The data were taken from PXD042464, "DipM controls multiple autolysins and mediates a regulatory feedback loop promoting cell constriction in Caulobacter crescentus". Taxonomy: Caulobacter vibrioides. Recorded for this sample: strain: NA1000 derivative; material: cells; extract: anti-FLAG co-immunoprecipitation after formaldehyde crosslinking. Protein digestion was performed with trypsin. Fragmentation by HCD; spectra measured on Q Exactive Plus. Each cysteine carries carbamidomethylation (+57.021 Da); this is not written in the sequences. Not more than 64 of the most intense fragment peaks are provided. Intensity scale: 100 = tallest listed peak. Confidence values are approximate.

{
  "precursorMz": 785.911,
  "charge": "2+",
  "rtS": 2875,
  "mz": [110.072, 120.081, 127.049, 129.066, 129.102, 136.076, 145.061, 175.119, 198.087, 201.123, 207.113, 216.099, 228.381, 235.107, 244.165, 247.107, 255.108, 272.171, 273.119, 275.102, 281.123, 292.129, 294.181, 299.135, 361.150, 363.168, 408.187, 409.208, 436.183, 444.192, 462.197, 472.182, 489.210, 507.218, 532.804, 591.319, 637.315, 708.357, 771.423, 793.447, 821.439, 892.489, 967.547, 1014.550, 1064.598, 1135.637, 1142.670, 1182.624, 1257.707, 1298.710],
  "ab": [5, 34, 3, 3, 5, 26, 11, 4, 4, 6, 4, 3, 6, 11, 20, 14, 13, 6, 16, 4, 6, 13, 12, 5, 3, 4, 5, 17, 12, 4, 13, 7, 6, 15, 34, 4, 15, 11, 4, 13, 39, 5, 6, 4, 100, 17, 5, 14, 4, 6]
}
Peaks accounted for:
ion	m/z
y_2 +PK	244.17
y_7	771.42
y_9 +PV	967.55
y_10 +P	1064.60
y_10++	532.80
y_11 +A	1135.64
y_12 +Y	1298.71
b_2 +GS	145.06
b_3 +Q	273.12
b_4 +Y	436.18
b_5 +A	507.22
y_1-H2O	129.10
b_2-H2O	127.05
b_3-H2O	255.11
b_5-H2O	489.21
a_4	408.19
internal SQ-H2O	198.09
internal YA-CO	207.11
internal SQ	216.10
internal YA	235.11
internal QY	292.13
internal PPV	294.18
internal QYA	363.17
internal PPVD	409.21
internal PPVDLD	637.32
immonium Y	136.08
Call: GSQYAPPVDLDALPK
Confidence: 99%
Mods: none
Elemental formula: C71H111N17O23
Monoisotopic mass: 1569.8039 Da
Intensity explained: 64%
Organism: Caulobacter vibrioides
Residues the ladder does not order: G1-S2, P7-V8, D9-L13, P14-K15